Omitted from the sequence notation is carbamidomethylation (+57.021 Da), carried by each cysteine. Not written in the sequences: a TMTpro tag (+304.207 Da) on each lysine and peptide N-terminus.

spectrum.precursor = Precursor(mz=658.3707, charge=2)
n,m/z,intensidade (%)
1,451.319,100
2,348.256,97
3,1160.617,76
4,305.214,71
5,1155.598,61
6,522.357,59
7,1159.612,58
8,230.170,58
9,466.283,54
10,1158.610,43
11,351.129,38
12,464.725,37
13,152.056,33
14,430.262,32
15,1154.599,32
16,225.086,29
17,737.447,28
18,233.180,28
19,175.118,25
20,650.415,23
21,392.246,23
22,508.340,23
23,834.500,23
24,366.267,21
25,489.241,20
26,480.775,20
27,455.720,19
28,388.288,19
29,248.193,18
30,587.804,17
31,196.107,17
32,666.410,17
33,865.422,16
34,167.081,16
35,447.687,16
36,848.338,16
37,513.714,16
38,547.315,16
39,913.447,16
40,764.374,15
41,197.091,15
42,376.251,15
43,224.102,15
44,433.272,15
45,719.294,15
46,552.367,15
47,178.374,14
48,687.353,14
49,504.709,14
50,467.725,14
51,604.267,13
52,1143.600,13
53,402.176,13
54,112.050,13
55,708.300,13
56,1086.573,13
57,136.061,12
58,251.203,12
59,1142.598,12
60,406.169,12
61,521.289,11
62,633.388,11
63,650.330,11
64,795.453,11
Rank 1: SEQ[Deamidated]SGAK 60%; or other 40%
Neutral mass: 1314.727 Da
What each peak is:
305.214: tag ion
392.246: b1
451.319: y1
521.289: b2
522.357: y2
650.330: b3
666.410: y4
795.453: y5
865.422: b6

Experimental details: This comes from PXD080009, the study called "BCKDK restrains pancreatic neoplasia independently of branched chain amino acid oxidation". The specimen is from Mus musculus. Recorded for this sample: material: pancreas tissue; extract: phosphopeptide enrichment (Fe-NTA). Proteolysis: trypsin. Instrument used: Orbitrap Fusion Lumos. Fragmentation used: HCD.